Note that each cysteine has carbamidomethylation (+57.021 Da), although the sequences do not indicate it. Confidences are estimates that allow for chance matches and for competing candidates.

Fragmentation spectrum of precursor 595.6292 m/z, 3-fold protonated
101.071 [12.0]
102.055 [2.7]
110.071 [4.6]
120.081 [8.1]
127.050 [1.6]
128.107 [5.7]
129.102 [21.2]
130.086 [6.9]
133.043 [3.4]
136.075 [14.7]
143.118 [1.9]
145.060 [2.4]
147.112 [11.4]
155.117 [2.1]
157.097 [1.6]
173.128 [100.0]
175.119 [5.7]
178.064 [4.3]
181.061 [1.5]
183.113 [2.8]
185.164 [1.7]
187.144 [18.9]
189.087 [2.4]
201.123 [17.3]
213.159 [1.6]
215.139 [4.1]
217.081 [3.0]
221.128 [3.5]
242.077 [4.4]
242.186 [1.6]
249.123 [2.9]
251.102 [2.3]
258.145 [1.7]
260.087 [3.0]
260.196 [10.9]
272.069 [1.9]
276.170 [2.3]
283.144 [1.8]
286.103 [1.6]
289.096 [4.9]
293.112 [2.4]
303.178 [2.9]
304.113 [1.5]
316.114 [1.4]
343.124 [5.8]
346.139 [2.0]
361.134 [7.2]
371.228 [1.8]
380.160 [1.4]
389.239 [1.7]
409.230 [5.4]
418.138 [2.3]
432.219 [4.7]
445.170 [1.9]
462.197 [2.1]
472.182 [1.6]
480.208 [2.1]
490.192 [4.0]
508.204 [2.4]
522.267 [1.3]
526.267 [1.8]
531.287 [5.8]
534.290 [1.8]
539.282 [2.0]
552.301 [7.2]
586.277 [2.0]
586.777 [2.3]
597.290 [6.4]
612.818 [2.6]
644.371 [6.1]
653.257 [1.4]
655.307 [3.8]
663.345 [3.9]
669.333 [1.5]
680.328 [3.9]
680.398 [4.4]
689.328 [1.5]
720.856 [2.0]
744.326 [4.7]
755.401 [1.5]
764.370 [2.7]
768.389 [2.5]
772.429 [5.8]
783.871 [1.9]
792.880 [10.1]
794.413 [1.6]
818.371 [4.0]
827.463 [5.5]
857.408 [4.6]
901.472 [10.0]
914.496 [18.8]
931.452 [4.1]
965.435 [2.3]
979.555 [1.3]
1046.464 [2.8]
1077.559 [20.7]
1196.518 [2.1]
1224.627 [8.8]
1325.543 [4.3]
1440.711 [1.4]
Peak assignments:
y1+: 147.112
y2+: 260.196
y3+: 389.239
y4+: 552.301
y5+: 680.398
y6+: 827.463
y7+: 914.496
y8+: 1077.559
y8++: 539.282
y9+: 1224.627
y9++: 612.818
y10++: 663.345
y11+: 1440.711
y11++: 720.856
y12++: 764.370
y13++: 792.880
b2+: 201.123
b3+: 258.145
y1-H2O+: 129.102
y1-NH3+: 130.086
y2-H2O+: 242.186
y3-H2O+: 371.228
y4-H2O+: 534.290
y13-H2O++: 783.871
b2-H2O+: 183.113
a2+: 173.128
GS-H2O internal: 127.050
GS internal: 145.060
VG internal: 157.097
DT-CO internal: 189.087
DT internal: 217.081
TF-CO internal: 221.128
GSD-H2O internal: 242.077
TF internal: 249.123
YS internal: 251.102
GSD internal: 260.087
FK internal: 276.170
SDT-H2O internal: 286.103
YE internal: 293.112
SDT internal: 304.113
GSDT internal: 361.134
YSFK internal: 526.267
immonium E: 102.055
immonium F: 120.081
immonium Y: 136.075
Leading candidate: TVGSDTFYSFKYEIK
Chance of being right: 0.99
Mods: none; Elemental formula: C84H121N17O26; Calculated mass: 1783.8669 Da; Error: -0.6 ppm; Share of listed intensity explained: 63%; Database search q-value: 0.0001; Protein match: Kininogen-1 (KNG1, P01042); Position in protein: 65-79; Protein's organism: Homo sapiens; Precursor neutral mass: 1783.866 Da

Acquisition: Sample species: Homo sapiens. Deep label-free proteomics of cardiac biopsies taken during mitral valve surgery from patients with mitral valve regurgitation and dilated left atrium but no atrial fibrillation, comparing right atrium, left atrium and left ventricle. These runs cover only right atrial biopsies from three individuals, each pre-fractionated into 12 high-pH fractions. Experimental condition: material: right atrium biopsy; clinical group: mitral valve regurgitation; fraction: 3. The digest was prepared with trypsin. The instrument was Q Exactive, and the fragmentation method was HCD.